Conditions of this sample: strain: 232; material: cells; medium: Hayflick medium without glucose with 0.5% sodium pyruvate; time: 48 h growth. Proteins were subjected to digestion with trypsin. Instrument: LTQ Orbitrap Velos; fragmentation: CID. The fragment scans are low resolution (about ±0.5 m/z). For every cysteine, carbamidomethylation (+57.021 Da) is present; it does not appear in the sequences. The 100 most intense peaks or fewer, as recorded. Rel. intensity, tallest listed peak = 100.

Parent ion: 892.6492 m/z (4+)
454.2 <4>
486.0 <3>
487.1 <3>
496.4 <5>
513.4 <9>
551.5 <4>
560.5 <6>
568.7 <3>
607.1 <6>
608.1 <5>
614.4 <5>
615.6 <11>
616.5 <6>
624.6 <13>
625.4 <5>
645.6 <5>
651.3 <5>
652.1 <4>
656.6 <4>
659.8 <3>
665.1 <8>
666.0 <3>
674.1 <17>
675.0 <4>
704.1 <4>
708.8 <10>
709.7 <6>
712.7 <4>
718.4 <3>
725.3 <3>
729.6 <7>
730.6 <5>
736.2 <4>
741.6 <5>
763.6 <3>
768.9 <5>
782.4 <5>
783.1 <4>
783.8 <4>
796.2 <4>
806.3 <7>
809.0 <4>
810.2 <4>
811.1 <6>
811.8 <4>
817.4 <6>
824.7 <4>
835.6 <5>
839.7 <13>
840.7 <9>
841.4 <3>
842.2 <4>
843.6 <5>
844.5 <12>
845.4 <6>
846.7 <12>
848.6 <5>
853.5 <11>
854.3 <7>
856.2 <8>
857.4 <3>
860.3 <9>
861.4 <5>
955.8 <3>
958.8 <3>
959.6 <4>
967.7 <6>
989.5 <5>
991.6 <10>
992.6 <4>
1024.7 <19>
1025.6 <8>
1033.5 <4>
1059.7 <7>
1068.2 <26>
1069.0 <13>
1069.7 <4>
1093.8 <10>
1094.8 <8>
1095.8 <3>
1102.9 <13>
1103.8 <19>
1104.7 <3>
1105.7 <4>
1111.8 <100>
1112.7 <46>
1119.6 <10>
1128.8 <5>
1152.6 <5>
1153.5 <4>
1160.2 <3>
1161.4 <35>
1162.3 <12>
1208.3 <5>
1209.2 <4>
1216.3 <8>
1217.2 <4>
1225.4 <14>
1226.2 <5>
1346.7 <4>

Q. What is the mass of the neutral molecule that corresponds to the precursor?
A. By the relation M = (m/z − 1.00728) × 4, M is 3566.568 Da.

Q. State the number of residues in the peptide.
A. Residue count: 30.

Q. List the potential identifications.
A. SRQNQDDFQQVSSNQQNFGQNQQNQSGYHR, confident, 99%

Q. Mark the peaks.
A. 614.4 = b5; 624.6 = b10 2+; 674.1 = b11 2+; 839.7 = y14 2+; 844.5 = b7 or y7-NH3; 989.5 = y8; 991.6 = b8; 992.6 = b8 iso1; 1024.7 = y17 2+; 1068.2 = y18 2+; 1111.8 = y19 2+; 1119.6 = b9; 1161.4 = y20 2+; 1216.3 = y21-H2O 2+; 1225.4 = y21 2+; 1346.7 = b11

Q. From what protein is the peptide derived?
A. Small ribosomal subunit protein bS6 (rpsF, Q600Z6, Mesomycoplasma hyopneumoniae), residues 156 to 185.

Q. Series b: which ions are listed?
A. b5, b8, b9, b10 and b11.

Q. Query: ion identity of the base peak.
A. Peak m/z 1111.8 -> y19 2+: the last 19 residues (SSNQQNFGQNQQNQSGYHR), charge 2+.

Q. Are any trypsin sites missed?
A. 1 altogether: after R2.